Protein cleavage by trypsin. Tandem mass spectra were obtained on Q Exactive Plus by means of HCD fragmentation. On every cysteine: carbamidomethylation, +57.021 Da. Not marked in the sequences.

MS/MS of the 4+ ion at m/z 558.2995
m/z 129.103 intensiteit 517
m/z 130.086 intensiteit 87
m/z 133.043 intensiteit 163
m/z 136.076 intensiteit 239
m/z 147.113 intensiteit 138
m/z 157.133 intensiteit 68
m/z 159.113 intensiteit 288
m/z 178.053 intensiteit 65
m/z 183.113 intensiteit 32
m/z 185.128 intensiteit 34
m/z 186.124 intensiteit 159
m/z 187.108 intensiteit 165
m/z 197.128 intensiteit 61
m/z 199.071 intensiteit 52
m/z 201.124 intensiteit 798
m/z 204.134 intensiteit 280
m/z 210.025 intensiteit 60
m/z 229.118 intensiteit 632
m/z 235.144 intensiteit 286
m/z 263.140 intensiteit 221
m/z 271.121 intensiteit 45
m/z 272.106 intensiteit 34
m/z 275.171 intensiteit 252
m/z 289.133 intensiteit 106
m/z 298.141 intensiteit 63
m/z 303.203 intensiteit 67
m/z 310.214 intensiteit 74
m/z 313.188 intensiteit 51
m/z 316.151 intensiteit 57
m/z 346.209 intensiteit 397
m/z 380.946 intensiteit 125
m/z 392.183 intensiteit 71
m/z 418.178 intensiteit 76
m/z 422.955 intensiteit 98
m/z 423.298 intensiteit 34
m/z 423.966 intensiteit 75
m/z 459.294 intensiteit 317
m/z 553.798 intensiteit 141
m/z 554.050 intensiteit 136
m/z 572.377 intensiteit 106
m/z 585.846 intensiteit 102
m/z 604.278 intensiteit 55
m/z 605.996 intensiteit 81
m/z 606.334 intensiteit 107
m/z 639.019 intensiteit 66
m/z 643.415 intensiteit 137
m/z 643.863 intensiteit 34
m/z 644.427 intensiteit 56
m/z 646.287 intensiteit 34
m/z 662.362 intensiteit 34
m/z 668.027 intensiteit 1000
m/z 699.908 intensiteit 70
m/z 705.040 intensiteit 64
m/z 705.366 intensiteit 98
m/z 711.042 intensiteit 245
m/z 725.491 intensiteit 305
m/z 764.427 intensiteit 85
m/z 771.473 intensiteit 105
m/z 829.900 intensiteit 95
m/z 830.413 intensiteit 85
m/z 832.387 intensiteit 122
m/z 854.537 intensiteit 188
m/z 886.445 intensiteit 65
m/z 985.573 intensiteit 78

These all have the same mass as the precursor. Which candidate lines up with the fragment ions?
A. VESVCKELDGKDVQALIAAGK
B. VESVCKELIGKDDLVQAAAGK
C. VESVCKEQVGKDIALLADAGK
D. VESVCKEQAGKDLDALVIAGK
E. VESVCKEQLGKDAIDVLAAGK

Select A (VESVCKELDGKDVQALIAAGK).

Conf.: 0.99
Peak labels: y1 = 147.113; y2 = 204.134; y3 = 275.171; y4 = 346.209; y5 = 459.294; y6 = 572.377; y7 = 643.415; y8 = 771.473; y10 = 985.573; y12^2+ = 585.846; y14^2+ = 699.908; y15^2+ = 764.427; y17^3+ = 605.996; y18^3+ = 639.019; y19^3+ = 668.027; y20^3+ = 711.042; b2 = 229.118; b3 = 316.151; b7 = 832.387; b15^2+ = 829.900; b16^2+ = 886.445; y1-H2O = 129.103; y1-NH3 = 130.086; y2-H2O = 186.124; y2-NH3 = 187.108; b3-H2O = 298.141; a2 = 201.124; prec-H2O^4+ = 553.798; internal AL-CO = 157.133; internal AL = 185.128; internal CK = 289.133; internal QAL = 313.188; internal CKE = 418.178; immonium C(cam) = 133.043; prec-H2O^4+ iso1 = 554.050; y17^3+ iso1 = 606.334